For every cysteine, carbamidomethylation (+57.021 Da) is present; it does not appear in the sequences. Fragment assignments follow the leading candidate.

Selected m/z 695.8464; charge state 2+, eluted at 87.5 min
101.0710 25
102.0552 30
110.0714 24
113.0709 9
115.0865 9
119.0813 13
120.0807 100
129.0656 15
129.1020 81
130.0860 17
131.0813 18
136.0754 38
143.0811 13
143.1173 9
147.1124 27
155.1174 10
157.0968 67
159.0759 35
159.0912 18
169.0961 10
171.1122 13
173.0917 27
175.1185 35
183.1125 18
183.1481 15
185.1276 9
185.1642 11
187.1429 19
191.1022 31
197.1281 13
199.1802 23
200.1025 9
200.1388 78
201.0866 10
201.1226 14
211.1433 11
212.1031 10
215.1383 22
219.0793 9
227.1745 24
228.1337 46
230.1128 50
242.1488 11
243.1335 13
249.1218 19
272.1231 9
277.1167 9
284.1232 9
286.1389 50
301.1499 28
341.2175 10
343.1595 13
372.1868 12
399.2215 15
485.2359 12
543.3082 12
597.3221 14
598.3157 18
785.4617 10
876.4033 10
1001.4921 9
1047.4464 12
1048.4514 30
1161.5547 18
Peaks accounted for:
y2 +TA: 191.1022
b2 +GV: 157.0968
b3 +E: 286.1389
b4 +L: 399.2215
b10: 1001.4921
y2-H2O: 173.0917
y3-H2O: 230.1128
y4-H2O: 301.1499
y5-H2O: 372.1868
a2: 129.1020
int(AAG): 200.1025
int(AAE): 272.1231
int(AAEA): 343.1595
immonium E: 102.0552
Rank 1: GVELLM[Oxidation]AAEAAAGTA (0.90)
Backbone bonds with an ion: 5 of 14 | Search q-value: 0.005 | Protein match: Phosphagen kinase C-terminal domain-containing protein (PANT1444_LOCUS3469, A0A6T7PQ97) | Location: 92-106 | Species: Phaeocystis antarctica | Measured neutral mass: 1389.678 Da | Residues the ladder does not order: G1-V2, L5-A10, A11-G13, T14-A15

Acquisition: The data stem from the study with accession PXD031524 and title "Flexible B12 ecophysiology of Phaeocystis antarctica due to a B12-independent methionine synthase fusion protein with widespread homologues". Derived from Phaeocystis antarctica. Enzymatic digestion was performed using trypsin. Acquisition was done on Q Exactive.